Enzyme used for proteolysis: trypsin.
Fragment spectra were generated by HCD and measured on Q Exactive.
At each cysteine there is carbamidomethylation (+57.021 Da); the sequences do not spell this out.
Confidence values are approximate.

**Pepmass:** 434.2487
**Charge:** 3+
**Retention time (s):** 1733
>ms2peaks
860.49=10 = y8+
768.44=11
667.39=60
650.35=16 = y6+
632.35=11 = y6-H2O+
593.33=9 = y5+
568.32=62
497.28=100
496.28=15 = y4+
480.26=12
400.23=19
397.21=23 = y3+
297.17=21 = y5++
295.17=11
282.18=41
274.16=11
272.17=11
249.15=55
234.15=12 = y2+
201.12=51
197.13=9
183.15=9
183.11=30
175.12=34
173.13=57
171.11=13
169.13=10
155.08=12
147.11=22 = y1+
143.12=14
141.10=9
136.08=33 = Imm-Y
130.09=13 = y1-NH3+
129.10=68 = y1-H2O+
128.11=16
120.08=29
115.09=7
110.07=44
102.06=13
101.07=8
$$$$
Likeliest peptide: NPTKPIGPVYSK (confidence 99%)
Precursor mass error: +4.3 ppm | Bonds covered: 7 of 11 | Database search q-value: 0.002 | Observed mass: 1299.724 Da | Specificity: one end was not made by the enzyme | Residues the ladder does not order: N1-K4, P5-I6